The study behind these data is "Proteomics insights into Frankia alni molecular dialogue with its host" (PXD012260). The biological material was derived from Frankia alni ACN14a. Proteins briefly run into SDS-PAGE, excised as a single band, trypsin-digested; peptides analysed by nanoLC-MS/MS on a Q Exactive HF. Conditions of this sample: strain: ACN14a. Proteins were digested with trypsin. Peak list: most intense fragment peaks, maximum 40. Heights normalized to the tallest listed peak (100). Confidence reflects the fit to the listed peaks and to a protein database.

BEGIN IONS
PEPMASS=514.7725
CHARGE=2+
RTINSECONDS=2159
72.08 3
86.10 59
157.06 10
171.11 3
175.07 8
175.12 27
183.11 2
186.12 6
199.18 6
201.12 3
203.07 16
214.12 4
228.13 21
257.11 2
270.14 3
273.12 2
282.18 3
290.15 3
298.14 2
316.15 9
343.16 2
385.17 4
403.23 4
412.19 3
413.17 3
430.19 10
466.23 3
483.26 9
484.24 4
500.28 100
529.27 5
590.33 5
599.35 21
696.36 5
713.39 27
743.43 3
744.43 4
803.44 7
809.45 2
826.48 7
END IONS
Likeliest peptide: SDLNVPLDR
ID confidence: high
Elemental formula: C43H73N13O16 | Error: +0.6 ppm | Matched intensity: 85% | Cleavages seen: 7 of 8 | Source protein: Phosphoglycerate kinase (pgk, Q0RH06) | Location: 18-26 | Species: Frankia alni | Observed mass: 1027.530 Da | Order not shown by the fragments: S1-D2
Marked peaks:
500.28,y4
86.10,L/I immonium
713.39,y6
175.12,y1
228.13,int(LN)
599.35,y5
203.07,b2
430.19,b4
316.15,b3
483.26,y4-NH3
175.07,a2
826.48,y7
186.12,int(NV-CO)
696.36,y6-NH3
529.27,b5
403.23,y3
214.12,int(NV)
413.17,b4-NH3
290.15,y2
72.08,V immonium
412.19,b4-H2O
273.12,y2-NH3
343.16,int(DLN)
809.45,y7-NH3
298.14,b3-H2O